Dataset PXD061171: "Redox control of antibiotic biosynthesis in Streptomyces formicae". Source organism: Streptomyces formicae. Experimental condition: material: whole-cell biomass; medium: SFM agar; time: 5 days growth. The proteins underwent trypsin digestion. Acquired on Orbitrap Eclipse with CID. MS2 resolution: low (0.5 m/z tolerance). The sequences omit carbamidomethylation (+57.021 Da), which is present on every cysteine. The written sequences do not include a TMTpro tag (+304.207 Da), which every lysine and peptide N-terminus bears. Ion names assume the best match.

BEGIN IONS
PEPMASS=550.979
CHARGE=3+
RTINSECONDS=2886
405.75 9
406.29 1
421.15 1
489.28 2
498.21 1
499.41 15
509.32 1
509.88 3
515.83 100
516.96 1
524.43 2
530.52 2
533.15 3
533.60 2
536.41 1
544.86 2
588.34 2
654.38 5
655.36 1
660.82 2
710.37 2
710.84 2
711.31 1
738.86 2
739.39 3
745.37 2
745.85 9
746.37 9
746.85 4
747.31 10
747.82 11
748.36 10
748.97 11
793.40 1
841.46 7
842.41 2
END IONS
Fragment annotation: 489.28 y5, 588.34 y6, 841.46 y9, 499.41 y10++, 654.38 b3, 405.75 b4++, 710.37 b11++, 738.86 b12++, 655.36 b3 iso1, 842.41 y9 iso1
Ranking: {"YADRPGVVGTVGR": 0.99}
Elemental formula: C66[13C]7H120N20[15N]2O21
Monoisotopic mass: 1649.9174 Da
Matched intensity: 20%
Backbone bonds with an ion: 6 of 12
Precursor neutral mass: 1649.915 Da
Residues whose order the peaks leave open: Y1-D3, P5-V7, G9-V11